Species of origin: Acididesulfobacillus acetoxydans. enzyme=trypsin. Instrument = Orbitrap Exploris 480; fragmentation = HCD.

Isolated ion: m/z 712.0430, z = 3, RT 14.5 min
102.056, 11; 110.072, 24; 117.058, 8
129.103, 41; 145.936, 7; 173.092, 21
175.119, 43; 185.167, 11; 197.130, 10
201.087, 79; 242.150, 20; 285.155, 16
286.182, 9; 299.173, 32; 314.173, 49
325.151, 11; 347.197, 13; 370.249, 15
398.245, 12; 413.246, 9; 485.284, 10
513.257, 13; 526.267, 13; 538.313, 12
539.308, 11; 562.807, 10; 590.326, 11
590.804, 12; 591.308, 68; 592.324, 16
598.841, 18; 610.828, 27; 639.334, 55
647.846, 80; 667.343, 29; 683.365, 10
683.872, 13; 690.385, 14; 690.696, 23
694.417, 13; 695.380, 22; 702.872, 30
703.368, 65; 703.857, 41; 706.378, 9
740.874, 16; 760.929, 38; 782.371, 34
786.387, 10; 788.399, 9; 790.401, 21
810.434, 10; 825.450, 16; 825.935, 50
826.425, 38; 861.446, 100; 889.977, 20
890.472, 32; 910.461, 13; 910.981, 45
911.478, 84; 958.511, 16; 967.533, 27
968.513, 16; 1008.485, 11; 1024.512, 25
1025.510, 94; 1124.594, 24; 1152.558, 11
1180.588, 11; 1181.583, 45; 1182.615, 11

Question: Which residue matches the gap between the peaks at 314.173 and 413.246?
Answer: Difference 99.073, in line with valine (V) (residue mass 99.068).

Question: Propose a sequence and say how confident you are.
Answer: {"AELVAAVAEKTDMSKKDAEK": "confident, 99%"}

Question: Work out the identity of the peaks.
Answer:
y16++	861.446
y17++ iso1	911.478
b2+	201.087
b12-NH3++	591.308
y15++	825.935
b3+	314.173
b12-NH3+	1181.583
y17++	910.981
y1-H2O+	129.103
y18++	967.533
y14++	790.401
a2+	173.092
y13++	740.874
y18-H2O++	958.511
y3+	347.197
y9++	526.267
b12-H2O++	590.804
y10+	1152.558
y5+	590.326
imm. E	102.056
b4+	413.246
prec-NH3+++	706.378
a3+	286.182
Apparently also in the isolation window: GALGVNKDESLYR (2+), giving y1+ 175.119, b3+ 242.150, b4+ 299.173, b5+ 398.245, y5+ 667.343, y6+ 782.371, y8+ 1024.512